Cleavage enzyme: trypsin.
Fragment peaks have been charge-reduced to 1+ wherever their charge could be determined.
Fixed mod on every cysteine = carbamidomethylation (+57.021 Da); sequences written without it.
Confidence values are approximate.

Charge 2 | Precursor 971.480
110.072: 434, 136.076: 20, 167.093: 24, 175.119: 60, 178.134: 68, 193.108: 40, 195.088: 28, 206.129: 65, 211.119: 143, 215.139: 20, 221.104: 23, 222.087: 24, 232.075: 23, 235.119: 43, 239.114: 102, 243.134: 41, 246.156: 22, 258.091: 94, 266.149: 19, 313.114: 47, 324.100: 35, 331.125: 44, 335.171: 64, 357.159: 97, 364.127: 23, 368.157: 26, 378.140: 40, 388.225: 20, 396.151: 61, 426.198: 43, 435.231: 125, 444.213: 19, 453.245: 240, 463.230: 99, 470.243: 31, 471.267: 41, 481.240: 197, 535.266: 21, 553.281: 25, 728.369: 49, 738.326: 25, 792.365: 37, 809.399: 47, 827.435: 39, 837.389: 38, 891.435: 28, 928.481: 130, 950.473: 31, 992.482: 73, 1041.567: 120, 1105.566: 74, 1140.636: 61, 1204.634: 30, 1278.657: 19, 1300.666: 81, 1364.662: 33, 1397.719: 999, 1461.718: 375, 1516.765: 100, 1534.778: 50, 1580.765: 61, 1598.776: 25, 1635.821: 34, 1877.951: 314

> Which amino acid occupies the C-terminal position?
R (arginine).

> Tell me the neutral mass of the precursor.
Evaluating 2 × (m/z − 1.00728) gives 1940.945 Da.

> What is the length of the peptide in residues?
Its length is 17 residues.

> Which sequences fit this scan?
LETHPCVITVQEM(+15.99)AAAR
Probability correct: 0.99

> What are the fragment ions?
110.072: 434 imm(H), 136.076: 20 unknown, 167.093: 24 unknown, 175.119: 60 y1+, 178.134: 68 unknown, 193.108: 40 unknown, 195.088: 28 unknown, 206.129: 65 unknown, 211.119: 143 unknown, 215.139: 20 a2+, 221.104: 23 unknown, 222.087: 24 unknown, 232.075: 23 unknown, 235.119: 43 unknown, 239.114: 102 unknown, 243.134: 41 b2+, 246.156: 22 y2+, 258.091: 94 unknown, 266.149: 19 unknown, 313.114: 47 unknown, 324.100: 35 unknown, 331.125: 44 unknown, 335.171: 64 unknown, 357.159: 97 int PCV, 364.127: 23 unknown, 368.157: 26 int ETH, 378.140: 40 unknown, 388.225: 20 unknown, 396.151: 61 unknown, 426.198: 43 unknown, 435.231: 125 unknown, 444.213: 19 unknown, 453.245: 240 a4+, 463.230: 99 b4-H2O+, 470.243: 31 int PCVI, 471.267: 41 y5-CH4SO+, 481.240: 197 b4+, 535.266: 21 y5+, 553.281: 25 unknown, 728.369: 49 y7-CH4SO+, 738.326: 25 b6+, 792.365: 37 y7+, 809.399: 47 a7+, 827.435: 39 y8-CH4SO+, 837.389: 38 b7+, 891.435: 28 y8+, 928.481: 130 y9-CH4SO+, 950.473: 31 b8+, 992.482: 73 y9+, 1041.567: 120 y10-CH4SO+, 1105.566: 74 y10+, 1140.636: 61 y11-CH4SO+, 1204.634: 30 y11+, 1278.657: 19 b11+, 1300.666: 81 y12-CH4SO+, 1364.662: 33 y12+, 1397.719: 999 y13-CH4SO+, 1461.718: 375 y13+, 1516.765: 100 unknown, 1534.778: 50 y14-CH4SO+, 1580.765: 61 y14-H2O+, 1598.776: 25 y14+, 1635.821: 34 y15-CH4SO+, 1877.951: 314 unknown

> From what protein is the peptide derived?
Heat shock protein 75 kDa, mitochondrial (Hsp75, A0A5Q0TYX0, Spodoptera frugiperda), residues 608 to 624; the same sequence is also encoded elsewhere (other genes: 2).